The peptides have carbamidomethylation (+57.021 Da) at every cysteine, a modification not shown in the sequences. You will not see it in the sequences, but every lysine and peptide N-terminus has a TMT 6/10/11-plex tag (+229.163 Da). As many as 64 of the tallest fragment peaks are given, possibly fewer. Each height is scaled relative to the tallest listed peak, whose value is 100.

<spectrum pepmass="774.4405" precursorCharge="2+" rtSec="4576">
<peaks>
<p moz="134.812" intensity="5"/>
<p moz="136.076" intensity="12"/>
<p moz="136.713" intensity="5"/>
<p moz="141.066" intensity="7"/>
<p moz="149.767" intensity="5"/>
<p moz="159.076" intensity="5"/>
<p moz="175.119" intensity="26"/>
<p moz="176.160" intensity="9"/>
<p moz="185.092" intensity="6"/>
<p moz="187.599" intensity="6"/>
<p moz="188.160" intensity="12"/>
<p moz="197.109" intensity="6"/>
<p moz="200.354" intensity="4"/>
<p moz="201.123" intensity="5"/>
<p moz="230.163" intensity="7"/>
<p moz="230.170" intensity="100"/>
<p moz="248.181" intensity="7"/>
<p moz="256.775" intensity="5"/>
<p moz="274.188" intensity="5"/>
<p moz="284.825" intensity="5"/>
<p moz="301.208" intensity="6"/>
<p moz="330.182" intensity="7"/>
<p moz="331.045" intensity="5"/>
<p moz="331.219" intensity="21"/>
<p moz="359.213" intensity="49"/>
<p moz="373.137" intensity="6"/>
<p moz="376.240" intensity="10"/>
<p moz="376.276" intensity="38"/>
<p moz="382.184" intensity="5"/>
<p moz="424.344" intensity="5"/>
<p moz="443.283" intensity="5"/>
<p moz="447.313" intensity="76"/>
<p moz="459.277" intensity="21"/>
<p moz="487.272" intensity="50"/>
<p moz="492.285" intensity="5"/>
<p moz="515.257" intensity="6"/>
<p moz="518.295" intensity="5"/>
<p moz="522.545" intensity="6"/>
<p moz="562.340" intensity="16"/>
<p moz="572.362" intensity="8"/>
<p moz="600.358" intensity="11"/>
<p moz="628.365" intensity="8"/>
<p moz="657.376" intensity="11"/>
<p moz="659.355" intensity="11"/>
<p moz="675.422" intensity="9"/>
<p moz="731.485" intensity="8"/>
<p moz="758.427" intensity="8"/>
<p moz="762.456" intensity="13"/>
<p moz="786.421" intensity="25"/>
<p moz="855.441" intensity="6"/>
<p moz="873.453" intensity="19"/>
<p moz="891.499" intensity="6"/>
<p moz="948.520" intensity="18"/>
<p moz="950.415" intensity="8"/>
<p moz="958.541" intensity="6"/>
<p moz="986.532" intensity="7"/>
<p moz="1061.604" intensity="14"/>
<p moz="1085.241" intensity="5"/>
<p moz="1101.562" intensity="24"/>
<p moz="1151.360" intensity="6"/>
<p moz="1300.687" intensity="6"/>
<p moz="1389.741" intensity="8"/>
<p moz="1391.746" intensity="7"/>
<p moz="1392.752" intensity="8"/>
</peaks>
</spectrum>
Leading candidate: EQLGESIDAK
P(correct): 99%
Mods: only the fixed ones | Chemical formula: C61[13C]8H116N14[15N]2O23 | Precursor error: +3.6 ppm | Share of listed intensity explained: 66% | Protein's organism: Mus musculus | Measured neutral mass: 1546.866 Da | Residues the ladder does not order: none
Peak annotations: 230.17 cleaved tag | 447.31 y2 | 487.27 b2 | 359.21 b1 | 376.28 y1 | 786.42 b5 | 1101.56 b8 | 331.22 a1 | 459.28 a2 | 873.45 b6 | 948.52 y7 | 562.34 y3 | 1061.60 y8 | 762.46 y5 | 657.38 b4 | 600.36 b3 | 675.42 y4 | 572.36 a3 | 758.43 a5 | 986.53 b7 | 958.54 a7 | 855.44 b6-18 | 891.50 y6 | 201.12 int. SI

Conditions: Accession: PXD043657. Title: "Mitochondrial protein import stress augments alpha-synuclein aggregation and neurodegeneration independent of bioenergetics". In terms of species, the sample is from Mus musculus. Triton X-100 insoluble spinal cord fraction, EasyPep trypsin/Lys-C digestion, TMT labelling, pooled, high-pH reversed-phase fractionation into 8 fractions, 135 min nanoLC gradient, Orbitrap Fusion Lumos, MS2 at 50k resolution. Sample details: material: spinal cord, Triton X-100 insoluble fraction; extract: 0.5% Triton X-100 insoluble fraction. Digest: trypsin. MS instrument: Orbitrap Fusion Lumos.